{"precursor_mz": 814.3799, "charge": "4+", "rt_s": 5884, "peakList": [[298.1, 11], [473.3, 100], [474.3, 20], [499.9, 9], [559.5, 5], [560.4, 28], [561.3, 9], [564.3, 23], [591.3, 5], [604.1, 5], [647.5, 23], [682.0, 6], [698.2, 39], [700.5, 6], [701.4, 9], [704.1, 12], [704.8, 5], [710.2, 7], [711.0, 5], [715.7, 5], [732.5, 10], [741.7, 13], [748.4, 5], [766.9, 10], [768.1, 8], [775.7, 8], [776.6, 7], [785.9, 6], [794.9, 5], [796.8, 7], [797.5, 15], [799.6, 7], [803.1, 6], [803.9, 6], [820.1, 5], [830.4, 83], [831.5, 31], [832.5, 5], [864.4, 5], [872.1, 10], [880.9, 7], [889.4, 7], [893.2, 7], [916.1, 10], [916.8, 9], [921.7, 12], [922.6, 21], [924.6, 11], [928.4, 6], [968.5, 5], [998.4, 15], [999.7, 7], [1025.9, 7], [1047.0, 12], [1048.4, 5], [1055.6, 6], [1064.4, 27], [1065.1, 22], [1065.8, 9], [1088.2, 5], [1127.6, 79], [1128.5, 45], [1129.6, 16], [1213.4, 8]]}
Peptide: (+229.16)-EAAEAEPAEPSS(+79.97)PAAEAEGASASSTSSPK(+229.16)
Confidence in the match: 65%
Other candidates: (+229.16)-EAAEAEPAEPS(+79.97)SPAAEAEGASASSTSSPK(+229.16) (prob. 10%); (+229.16)-EAAEAEPAEPSSPAAEAEGAS(+79.97)ASSTSSPK(+229.16) (prob. 10%)
These differ only in where the modification sits.
Species: Mus musculus
Precursor neutral mass: 3253.490 Da
Fragment assignments (top candidate): 473.3 -> y2 | 474.3 -> y2 13C | 499.9 -> b8^2 | 560.4 -> y3 | 561.3 -> y3 13C | 564.3 -> b9^2 | 647.5 -> y4 | 701.4 -> b5 | 748.4 -> y5 | 830.4 -> b6 | 831.5 -> b6 13C | 922.6 -> y7 | 998.4 -> b8 | 1055.6 -> y20-H2O^2 | 1064.4 -> y20^2 | 1088.2 -> b20^2 | 1127.6 -> b9 | 1128.5 -> b9 13C

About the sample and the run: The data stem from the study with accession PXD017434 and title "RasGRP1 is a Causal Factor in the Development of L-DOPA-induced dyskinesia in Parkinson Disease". The origin of the sample is Mus musculus. Protease for the digest: trypsin. Recorded with CID fragmentation (instrument: Orbitrap Fusion). Low-resolution MS/MS; allow 0.5 m/z on fragment masses.